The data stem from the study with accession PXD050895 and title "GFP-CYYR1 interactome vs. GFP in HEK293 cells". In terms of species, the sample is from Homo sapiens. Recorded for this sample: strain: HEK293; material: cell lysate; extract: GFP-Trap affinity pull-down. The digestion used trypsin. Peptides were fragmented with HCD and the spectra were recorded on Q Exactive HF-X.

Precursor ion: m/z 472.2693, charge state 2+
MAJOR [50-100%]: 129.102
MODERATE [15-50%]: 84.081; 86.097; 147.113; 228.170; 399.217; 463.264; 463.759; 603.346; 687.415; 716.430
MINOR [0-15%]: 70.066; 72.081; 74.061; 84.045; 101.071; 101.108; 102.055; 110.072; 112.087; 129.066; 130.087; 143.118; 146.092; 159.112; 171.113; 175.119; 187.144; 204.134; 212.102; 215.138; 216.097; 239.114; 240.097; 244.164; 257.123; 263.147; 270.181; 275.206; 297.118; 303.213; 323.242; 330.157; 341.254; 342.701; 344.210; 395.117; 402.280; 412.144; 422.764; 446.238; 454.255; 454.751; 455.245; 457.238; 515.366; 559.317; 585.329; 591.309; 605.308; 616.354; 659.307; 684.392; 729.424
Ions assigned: {"129.10": "y1-H2O", "463.76": "p-NH3^2", "463.26": "p-H2O^2", "84.08": "immonium K-NH3", "147.11": "y1", "86.10": "immonium L/I", "687.42": "y6", "399.22": "b7^2", "240.10": "b2-NH3", "130.09": "y1-NH3", "101.07": "a1", "84.05": "immonium Q-NH3", "72.08": "immonium V", "515.37": "y4", "303.21": "y2", "402.28": "y3", "239.11": "b2-H2O", "344.21": "y6^2", "412.14": "b4-NH3", "101.11": "immonium K", "257.12": "b2", "297.12": "b3-NH3", "112.09": "immonium R-NH3"}
Suggested sequence: QQGDLVRK
Estimated confidence: 99%
Molecular formula: C39H70N14O13
Calculated monoisotopic mass: 942.5247 Da
Error: -0.7 ppm
Explained intensity: 59%
Backbone bonds with an ion: 5 of 7
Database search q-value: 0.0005
Protein: Glycine--tRNA ligase (GARS1, P41250)
Position in protein: 73-80
Species: Homo sapiens
Residues the ladder does not order: G3-D4